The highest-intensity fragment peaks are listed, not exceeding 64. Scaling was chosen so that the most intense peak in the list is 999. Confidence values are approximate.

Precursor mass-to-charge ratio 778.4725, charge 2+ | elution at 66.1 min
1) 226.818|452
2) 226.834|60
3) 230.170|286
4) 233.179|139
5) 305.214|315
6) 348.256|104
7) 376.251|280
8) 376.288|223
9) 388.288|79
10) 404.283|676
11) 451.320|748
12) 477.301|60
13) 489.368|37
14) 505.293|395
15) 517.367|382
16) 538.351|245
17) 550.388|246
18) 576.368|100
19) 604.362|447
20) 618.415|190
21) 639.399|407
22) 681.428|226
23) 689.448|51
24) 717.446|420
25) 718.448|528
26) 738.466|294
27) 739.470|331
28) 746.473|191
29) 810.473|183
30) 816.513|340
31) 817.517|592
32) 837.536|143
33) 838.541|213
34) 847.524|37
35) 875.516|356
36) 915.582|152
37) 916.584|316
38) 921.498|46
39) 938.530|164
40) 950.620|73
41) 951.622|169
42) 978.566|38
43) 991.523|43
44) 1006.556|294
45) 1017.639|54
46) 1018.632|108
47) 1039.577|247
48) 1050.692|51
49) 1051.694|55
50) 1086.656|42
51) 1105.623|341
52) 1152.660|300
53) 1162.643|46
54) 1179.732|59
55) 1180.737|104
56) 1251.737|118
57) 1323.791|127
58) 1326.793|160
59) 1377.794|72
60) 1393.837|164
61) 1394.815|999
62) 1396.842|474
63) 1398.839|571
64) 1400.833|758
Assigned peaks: 305.214 tag ion; 376.288 a_1+; 404.283 b_1+; 451.320 y_1+; 489.368 a_2+; 517.367 b_2+; 550.388 y_2+; 618.415 b_3+; 681.428 y_3+; 746.473 b_4+; 810.473 y_4+; 847.524 a_5+; 875.516 b_5+; 921.498 y_5-NH3+; 938.530 y_5+; 978.566 a_6+; 1006.556 b_6+; 1039.577 y_6+; 1105.623 b_7+; 1152.660 y_7+
Proposed sequence: (+304.21)-VLTQEMVK(+304.21)
Confidence: 0.99
PTMs: a TMTpro tag on the N-terminus and a TMTpro tag on K8 | Formula: C57[13C]14H124N12[15N]4O19S | Monoisotopic mass: 1554.9300 Da | Precursor error: +0.3 ppm | Intensity explained: 33%
Probable second peptide in the scan: (+304.21)-AEVLVVTSK(+304.21)/2 at m/z 777.49, with 505.293 b_2+; 538.351 y_2+; 604.362 b_3+; 639.399 y_3+; 717.446 b_4+; 738.466 y_4+; 816.513 b_5+; 837.536 y_5+; 915.582 b_6+; 950.620 y_6+

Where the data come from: Protease for the digest: trypsin. The spectra were recorded on Orbitrap Fusion Lumos.